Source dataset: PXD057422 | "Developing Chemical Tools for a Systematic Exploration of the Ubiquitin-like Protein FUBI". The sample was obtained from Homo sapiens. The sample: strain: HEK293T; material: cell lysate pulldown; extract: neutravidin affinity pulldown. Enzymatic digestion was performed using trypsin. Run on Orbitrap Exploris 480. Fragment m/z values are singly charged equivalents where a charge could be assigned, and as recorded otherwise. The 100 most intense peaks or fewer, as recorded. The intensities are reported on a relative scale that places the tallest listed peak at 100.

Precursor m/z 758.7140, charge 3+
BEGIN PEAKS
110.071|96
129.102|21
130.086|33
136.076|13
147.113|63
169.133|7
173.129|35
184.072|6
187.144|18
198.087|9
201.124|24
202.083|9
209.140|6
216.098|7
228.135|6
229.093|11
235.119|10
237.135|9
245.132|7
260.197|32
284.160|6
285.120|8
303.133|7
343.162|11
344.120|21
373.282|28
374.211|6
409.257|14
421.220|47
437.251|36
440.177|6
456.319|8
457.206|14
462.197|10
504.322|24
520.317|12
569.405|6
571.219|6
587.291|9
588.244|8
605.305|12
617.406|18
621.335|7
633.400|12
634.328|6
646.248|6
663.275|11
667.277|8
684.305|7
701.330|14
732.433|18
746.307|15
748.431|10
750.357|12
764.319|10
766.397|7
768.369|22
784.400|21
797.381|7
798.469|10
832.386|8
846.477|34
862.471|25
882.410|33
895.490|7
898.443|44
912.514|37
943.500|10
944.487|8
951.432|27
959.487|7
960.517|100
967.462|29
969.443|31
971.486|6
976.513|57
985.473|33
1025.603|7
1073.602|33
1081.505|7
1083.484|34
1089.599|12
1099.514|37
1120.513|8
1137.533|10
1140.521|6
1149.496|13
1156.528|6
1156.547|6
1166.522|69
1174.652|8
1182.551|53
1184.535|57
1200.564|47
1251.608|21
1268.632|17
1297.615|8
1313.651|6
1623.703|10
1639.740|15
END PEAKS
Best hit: unidentified